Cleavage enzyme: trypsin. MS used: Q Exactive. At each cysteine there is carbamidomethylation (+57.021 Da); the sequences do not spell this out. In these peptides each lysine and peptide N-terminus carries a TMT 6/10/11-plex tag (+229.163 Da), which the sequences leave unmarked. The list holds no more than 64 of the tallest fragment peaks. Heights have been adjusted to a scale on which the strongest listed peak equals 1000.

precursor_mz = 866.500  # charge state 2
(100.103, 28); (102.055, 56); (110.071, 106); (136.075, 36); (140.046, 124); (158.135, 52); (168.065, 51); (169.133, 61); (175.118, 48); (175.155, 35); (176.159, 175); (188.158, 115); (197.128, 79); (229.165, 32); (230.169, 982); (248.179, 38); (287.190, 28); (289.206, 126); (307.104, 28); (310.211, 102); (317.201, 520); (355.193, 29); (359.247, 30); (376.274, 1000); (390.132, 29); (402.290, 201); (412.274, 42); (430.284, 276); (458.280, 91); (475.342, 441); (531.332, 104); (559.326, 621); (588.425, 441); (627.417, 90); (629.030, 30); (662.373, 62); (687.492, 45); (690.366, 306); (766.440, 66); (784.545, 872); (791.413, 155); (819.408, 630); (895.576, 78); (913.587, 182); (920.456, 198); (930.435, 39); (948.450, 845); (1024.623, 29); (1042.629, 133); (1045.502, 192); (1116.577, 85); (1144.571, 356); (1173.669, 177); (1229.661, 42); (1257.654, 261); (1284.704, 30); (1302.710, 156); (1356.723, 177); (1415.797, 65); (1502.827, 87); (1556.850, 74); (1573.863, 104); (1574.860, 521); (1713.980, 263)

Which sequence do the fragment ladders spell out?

Given a precursor m/z of 866.500 and a charge of 2+, the neutral mass equals 1730.985 Da.

y ladder, starting at 19.018 for water plus a proton, read from the C-terminus:
y1 376.274: +357.256 = K(+229.16)
y2 475.342: +99.068 = V
y3 588.425: +113.083 = L/I
y4 687.492: +99.067 = V
y5 784.545: +97.053 = P
y6 913.587: +129.042 = E
y7 1042.629: +129.042 = E
y8 1173.669: +131.040 = M
y9 1302.710: +129.041 = E
y10 1415.797: +113.087 = L/I
Spacing between the final y ion and MH+: 316.20 = S with the terminal +229.16

The b ions, taken from the N-terminus, build up from a proton (1.007):
b1 317.201: +316.194 = S with the terminal +229.16
b2 430.284: +113.083 = L/I
b3 559.326: +129.042 = E
b4 690.366: +131.040 = M
b5 819.408: +129.042 = E
b6 948.450: +129.042 = E
b7 1045.502: +97.052 = P
b8 1144.571: +99.069 = V
b9 1257.654: +113.083 = L/I
b10 1356.723: +99.069 = V
Difference between MH+ less water and the last b ion: 357.26 = K(+229.16)

matched_peptide = SIEMEEPVLVK; calculated_mass = 1730.989 Da. The steps do not tell L from I, so the letters chosen there are not shown by the ladders.

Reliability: very strong, 99%
Assigned peaks:
* 102.055 = immonium E
* 169.133 = internal PV-CO
* 197.128 = internal PV
* 230.169 = whole tag
* 289.206 = a1
* 310.211 = internal PVL
* 317.201 = b1
* 359.247 = y1-NH3
* 376.274 = y1
* 390.132 = internal EME
* 402.290 = a2
* 412.274 = b2-H2O
* 430.284 = b2
* 475.342 = y2
* 531.332 = a3
* 559.326 = b3
* 588.425 = y3
* 662.373 = a4
* 687.492 = y4
* 690.366 = b4
* 784.545 = y5
* 791.413 = a5
* 819.408 = b5
* 895.576 = y6-H2O
* 913.587 = y6
* 920.456 = a6
* 930.435 = b6-H2O
* 948.450 = b6
* 1024.623 = y7-H2O
* 1042.629 = y7
* 1045.502 = b7
* 1116.577 = a8
* 1144.571 = b8
* 1173.669 = y8
* 1229.661 = a9
* 1257.654 = b9
* 1284.704 = y9-H2O
* 1302.710 = y9
* 1356.723 = b10
* 1415.797 = y10